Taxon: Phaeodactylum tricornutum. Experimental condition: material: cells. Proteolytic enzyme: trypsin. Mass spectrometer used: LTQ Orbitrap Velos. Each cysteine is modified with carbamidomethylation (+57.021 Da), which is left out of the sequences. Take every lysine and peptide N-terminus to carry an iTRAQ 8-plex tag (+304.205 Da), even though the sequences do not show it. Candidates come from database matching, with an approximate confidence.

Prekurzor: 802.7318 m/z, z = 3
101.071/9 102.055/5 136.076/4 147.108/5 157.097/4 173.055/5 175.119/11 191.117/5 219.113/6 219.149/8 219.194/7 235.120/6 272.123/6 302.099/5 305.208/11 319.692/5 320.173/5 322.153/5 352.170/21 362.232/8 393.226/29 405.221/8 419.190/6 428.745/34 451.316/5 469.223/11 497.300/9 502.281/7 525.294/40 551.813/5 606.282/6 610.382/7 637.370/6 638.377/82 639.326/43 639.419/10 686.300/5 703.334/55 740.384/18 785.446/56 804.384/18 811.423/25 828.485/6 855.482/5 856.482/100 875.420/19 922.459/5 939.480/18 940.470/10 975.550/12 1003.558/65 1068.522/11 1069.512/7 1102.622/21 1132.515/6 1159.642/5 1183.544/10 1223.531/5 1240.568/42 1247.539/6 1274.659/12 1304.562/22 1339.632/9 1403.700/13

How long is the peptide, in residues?
18 amino acid residues.

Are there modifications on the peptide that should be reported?
Yes, this peptide carries oxidation on M17.

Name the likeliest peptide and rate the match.
GYVFAFIGDEQATPHFM(+15.99)R
Assignment confidence: 0.99

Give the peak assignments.
175.12 y1 | 322.15 y2 | 469.22 y3 | 606.28 y4 | 703.33 y5 | 352.17 y5^2 | 804.38 y6 | 875.42 y7 | 1132.52 y9 | 1247.54 y10 | 1304.56 y11 | 362.23 b1 | 525.29 b2 | 1102.62 b7 | 1159.64 b8 | 1274.66 b9 | 1403.70 b10 | 405.22 y3-CH4SO | 686.30 y5-NH3 | 320.17 y5-CH4SO^2 | 740.38 y6-CH4SO | 811.42 y7-CH4SO | 939.48 y8-CH4SO | 1068.52 y9-CH4SO | 1183.54 y10-CH4SO | 1240.57 y11-CH4SO | 497.30 a2 | 302.10 internal-GDE | 101.07 immonium Q | 102.06 immonium E | 136.08 immonium Y

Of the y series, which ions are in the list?
y1, y2, y3, y4, y5, y6, y7, y9, y10 and y11.

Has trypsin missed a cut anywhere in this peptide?
Zero missed sites.

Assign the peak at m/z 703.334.
m/z 703.334 is y5: the last 5 residues (PHFMR), charge 1+.

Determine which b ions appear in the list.
b1, b2, b7, b8, b9 and b10.